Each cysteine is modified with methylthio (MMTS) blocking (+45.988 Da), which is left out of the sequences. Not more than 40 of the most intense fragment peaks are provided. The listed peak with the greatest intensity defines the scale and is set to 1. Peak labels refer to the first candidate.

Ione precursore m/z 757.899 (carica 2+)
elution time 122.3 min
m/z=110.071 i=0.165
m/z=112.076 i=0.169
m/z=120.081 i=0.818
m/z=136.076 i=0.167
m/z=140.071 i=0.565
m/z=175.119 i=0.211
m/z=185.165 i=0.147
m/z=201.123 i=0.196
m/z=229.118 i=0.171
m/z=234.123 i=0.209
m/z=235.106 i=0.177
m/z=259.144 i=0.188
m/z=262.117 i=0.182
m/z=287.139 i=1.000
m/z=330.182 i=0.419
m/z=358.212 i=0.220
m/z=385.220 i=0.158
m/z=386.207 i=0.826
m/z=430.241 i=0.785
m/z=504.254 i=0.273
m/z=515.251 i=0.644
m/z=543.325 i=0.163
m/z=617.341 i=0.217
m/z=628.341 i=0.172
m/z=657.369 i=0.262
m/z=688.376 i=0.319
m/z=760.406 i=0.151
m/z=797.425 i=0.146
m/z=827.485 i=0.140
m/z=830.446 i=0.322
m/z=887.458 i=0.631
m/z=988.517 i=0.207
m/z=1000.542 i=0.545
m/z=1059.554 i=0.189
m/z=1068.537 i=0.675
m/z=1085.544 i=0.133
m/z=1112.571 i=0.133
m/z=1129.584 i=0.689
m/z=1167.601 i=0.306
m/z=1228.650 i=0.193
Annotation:
- 175.119: y1 +R
- 430.241: y4 +PAS
- 543.325: y5 +L
- 657.369: y6 +N
- 887.458: y8 +ET
- 1000.542: y9 +L
- 1129.584: y10 +E
- 1228.650: y11 +V
- 140.071: b1 +[+42.0106]-P
- 287.139: b2 +F
- 386.207: b3 +V
- 515.251: b4 +E
- 1085.544: b9
- 112.076: a1
- 259.144: a2
- 358.212: a3
- 201.123: internal-VE-CO
- 229.118: internal-VE
- 120.081: immonium F
Assignment: [+42.0106]-PFVELETNLPASR
Confidence: confident, 99%
Also possible: none close
Modified residues: acetylation on the N-terminus; Monoisotopic mass: 1513.7777 Da; Intensity explained: 63%; Bonds covered: 9 of 12; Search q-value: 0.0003; Order not fixed by the main ion series: E6-T7, P10-S12

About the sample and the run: Sample species: Rattus norvegicus. The digesting enzyme was trypsin. Instrument used: Orbitrap Exploris 480. Fragmentation used: HCD.